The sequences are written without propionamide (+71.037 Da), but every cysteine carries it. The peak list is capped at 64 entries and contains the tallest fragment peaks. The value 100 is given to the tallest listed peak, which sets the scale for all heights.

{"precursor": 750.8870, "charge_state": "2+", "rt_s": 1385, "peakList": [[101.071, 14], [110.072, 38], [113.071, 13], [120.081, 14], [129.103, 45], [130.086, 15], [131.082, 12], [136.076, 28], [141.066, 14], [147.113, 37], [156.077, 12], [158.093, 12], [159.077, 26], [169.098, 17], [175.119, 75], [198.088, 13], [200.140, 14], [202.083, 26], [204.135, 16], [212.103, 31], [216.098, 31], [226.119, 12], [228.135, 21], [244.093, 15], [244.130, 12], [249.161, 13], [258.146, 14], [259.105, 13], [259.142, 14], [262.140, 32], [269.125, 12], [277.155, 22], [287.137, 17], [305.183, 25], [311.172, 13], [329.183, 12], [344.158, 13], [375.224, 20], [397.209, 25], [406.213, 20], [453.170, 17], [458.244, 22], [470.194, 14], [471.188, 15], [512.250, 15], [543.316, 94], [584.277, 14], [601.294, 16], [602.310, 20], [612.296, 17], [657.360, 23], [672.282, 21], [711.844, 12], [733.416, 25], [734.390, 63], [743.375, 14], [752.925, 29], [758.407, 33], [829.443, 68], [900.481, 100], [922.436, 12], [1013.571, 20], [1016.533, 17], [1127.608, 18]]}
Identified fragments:
  147.113 y1
  262.140 y2
  375.224 y3
  543.316 y5
  657.360 y6
  758.407 y7
  829.443 y8
  900.481 y9
  1013.571 y10
  1127.608 y11
  159.077 b2
  287.137 b4
  601.294 b7
  743.375 b9
  129.103 y1-H2O
  130.086 y1-NH3
  244.130 y2-H2O
  141.066 b2-H2O
  212.103 b3-H2O
  269.125 b4-H2O
  471.188 b6-NH3
  131.082 a2
  259.142 a4
  169.098 int. PA
  198.088 int. TN-H2O
  200.140 int. NL-CO
  202.083 int. SN
  216.098 int. TN
  228.135 int. NL
  259.105 int. GSN
  397.209 int. PALD
Leading candidate: ASAGSNLAATNPALDK (confidence 99%)
Modifications: none; Chemical formula: C62H105N19O24; Calculated mass: 1499.7580 Da; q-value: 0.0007; Observed mass: 1499.759 Da; Termini: one end was not made by the enzyme; Residues whose order the peaks leave open: A1-S2, A3-G4, P12-A13

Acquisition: Protein digestion was performed with trypsin. Spectra were acquired on Q Exactive.